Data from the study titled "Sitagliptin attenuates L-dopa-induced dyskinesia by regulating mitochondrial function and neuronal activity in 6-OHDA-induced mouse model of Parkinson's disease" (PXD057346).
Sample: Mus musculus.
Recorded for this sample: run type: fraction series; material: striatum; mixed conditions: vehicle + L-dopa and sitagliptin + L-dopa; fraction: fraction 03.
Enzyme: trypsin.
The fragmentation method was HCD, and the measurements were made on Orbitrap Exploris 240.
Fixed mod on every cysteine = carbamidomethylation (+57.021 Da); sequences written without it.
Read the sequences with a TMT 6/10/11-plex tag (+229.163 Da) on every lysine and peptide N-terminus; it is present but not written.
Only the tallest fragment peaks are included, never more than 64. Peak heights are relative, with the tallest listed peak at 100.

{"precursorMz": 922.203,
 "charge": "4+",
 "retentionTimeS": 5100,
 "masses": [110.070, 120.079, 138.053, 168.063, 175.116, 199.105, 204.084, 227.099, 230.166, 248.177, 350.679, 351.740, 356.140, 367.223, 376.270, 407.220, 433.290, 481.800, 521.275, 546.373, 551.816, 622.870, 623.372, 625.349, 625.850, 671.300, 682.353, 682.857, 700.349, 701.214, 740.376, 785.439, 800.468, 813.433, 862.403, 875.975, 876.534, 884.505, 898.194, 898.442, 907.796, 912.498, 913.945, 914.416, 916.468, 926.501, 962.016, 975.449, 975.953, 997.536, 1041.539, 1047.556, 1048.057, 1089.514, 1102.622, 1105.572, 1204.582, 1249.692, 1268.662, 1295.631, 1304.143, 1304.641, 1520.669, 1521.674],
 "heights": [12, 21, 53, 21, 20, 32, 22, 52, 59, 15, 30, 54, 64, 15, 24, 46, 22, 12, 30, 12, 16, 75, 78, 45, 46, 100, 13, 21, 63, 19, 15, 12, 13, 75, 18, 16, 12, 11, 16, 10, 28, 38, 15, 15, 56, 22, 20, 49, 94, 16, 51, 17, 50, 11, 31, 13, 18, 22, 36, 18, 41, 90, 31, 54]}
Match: HGFELVELNPEELPEEDDDFPESTGVKR
Probability: 0.90
Formula: C157[13C]8H251N37[15N]2O56
Cleavages seen: 14 of 27
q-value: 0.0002
Residues whose order the peaks leave open: G2-E4, L8-N9, P10-L13, P14-E15, E16-D17, P21-E22, S23-K27
Labelled peaks:
975.953 y15^2+ 13C
813.433 b5
356.140 int PEE
700.349 b4
230.166 intact tag
1041.539 b7
975.449 y15^2+
407.220 b5^2+
625.850 y9^2+ 13C
625.349 y9^2+
912.498 b6
1268.662 b9
1102.622 y8
350.679 b4^2+
521.275 b7^2+
1249.692 y9
682.857 y10^2+
120.079 Imm-F
175.116 y1
701.214 int PEEDDD
862.403 y13^2+
551.816 y8^2+
740.376 y11^2+
367.223 b1
785.439 a5
876.534 y6
110.070 Imm-H
884.505 a6